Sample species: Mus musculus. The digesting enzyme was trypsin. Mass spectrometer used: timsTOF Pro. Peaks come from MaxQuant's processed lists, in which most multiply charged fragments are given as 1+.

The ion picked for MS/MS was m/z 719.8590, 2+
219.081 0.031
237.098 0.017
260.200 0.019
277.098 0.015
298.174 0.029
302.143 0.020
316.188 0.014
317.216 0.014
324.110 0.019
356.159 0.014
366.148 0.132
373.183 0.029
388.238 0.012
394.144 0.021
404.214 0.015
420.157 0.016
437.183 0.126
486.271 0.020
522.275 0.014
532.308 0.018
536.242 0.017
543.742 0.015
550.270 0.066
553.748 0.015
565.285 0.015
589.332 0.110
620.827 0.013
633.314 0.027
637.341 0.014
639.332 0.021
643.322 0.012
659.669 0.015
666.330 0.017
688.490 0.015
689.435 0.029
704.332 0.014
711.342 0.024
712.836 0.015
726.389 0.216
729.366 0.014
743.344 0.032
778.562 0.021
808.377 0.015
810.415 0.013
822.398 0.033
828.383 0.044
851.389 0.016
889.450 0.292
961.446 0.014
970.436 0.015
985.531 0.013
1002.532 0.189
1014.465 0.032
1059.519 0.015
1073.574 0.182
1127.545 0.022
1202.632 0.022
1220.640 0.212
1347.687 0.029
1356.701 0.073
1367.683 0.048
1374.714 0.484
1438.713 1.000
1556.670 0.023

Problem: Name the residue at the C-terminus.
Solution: K, lysine.

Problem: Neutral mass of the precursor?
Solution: First m/z − 1.00728, then × 2: 1437.703 Da.

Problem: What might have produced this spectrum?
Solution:
  AM[Oxidation]FAIYHGSQGLK: 99%

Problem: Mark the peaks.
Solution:
- 219.081: b2
- 260.200: y2
- 317.216: y3
- 366.148: b3
- 437.183: b4
- 486.271: b5-64
- 522.275: a5
- 532.308: y5
- 550.270: b5
- 589.332: y6
- 711.342: p-17^2
- 726.389: y7
- 889.450: y8
- 1002.532: y9
- 1073.574: y10
- 1202.632: y11-18
- 1220.640: y11
- 1367.683: y12
- 1438.713: p

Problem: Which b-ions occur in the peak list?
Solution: b2, b3, b4 and b5.

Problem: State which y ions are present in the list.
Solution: y2, y3, y5, y6, y7, y8, y9, y10, y11 and y12.

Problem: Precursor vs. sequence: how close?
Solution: By calculation the m/z is 719.8610, which means an error of -2.8 ppm.